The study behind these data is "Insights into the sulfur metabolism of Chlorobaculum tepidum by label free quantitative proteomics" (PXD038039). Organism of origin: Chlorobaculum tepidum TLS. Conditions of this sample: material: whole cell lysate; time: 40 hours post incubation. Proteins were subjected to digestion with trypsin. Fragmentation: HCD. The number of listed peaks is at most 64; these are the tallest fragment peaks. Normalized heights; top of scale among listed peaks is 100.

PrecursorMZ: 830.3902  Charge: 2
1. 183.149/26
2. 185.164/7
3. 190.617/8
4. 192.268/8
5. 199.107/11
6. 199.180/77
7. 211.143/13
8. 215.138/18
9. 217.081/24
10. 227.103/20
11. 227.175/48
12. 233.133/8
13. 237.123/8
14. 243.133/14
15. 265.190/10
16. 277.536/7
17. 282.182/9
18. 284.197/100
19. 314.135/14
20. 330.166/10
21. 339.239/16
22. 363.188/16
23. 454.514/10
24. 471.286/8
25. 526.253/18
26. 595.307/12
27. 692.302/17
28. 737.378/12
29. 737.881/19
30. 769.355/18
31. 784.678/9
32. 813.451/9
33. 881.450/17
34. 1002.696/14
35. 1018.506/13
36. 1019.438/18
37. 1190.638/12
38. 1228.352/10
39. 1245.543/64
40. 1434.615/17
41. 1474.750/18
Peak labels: y3 +SEK (363.19), y4 +Y (526.25), y6 +GW (769.36), y8 +SY (1019.44), y10 +PE (1245.54), b2 +LL (227.18), b3 +G (284.20), a2 (199.18), PE-CO internal (199.11), ES internal (217.08), PE internal (227.10), PES internal (314.14)
ID: LLGMPESYGWYSEK
Certainty: confident, 99%
Mods: none
Monoisotopic mass: 1658.7650 Da
Precursor error: +0.5 ppm
Intensity explained: 54%
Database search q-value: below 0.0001
Species: Chlorobaculum tepidum
Measured neutral mass: 1658.766 Da
Order taken from the database: P5-E6, S7-Y8, G9-W10, S12-K14